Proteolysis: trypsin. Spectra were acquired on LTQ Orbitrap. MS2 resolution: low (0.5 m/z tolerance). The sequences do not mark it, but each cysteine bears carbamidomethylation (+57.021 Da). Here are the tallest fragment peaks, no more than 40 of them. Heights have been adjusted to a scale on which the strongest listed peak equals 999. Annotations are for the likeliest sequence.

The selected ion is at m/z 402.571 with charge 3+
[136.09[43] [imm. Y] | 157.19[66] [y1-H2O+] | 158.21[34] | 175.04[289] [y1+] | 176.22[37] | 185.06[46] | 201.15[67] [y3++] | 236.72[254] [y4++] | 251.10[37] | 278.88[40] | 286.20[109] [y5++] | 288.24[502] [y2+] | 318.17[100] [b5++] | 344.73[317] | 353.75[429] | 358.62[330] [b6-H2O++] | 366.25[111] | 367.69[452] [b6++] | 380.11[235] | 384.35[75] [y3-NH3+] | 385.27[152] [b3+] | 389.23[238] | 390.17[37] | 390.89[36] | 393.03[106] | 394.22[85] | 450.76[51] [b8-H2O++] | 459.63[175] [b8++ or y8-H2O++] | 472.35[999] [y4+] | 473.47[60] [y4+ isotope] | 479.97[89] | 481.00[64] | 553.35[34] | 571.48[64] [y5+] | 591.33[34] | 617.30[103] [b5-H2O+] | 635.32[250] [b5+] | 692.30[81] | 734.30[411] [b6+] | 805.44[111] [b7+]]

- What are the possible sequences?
  LRDYSVAIIR
Match confidence: firm

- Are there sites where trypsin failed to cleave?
  Missed after R2; count 1.

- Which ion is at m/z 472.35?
  m/z 472.35 corresponds to y4+, i.e. the last 4 residues (AIIR), charge 1+.

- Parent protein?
  Carbamoyl phosphate synthase arginine-specific large chain, chloroplastic (CARB, B9EXM2), residues 335 to 344.

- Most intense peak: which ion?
  The peak at m/z 472.35 is assigned to y4+, which represents the last 4 residues (AIIR), charge 1+.